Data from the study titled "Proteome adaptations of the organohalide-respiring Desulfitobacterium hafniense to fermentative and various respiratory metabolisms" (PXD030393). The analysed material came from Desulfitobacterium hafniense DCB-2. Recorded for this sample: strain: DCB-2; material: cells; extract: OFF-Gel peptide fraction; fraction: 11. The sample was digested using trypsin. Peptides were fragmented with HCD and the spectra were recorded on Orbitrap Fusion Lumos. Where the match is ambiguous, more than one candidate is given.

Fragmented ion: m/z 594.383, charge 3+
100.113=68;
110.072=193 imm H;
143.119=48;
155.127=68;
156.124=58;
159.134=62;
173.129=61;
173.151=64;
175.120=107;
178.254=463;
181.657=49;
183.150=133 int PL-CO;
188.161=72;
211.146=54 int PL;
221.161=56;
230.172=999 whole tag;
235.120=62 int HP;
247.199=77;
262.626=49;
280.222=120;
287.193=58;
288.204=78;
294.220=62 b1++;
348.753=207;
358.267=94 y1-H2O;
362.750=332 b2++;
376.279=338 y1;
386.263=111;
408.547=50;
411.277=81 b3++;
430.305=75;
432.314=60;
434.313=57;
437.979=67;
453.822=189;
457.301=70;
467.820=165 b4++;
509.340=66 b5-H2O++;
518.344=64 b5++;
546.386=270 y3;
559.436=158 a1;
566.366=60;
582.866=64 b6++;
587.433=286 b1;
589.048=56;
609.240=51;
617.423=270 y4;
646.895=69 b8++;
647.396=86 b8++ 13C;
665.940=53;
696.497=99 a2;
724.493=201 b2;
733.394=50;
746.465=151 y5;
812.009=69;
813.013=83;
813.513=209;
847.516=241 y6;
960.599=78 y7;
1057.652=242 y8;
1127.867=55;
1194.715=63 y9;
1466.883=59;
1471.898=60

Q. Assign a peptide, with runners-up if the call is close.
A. [TMT6plex]-K[TMT6plex]HPLTEAGIK[TMT6plex] [99%]

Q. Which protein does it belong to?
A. Probable transaldolase (tal, B8FZ81), residues 194 to 203.

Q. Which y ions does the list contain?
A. y1, y3, y4, y5, y6, y7, y8 and y9.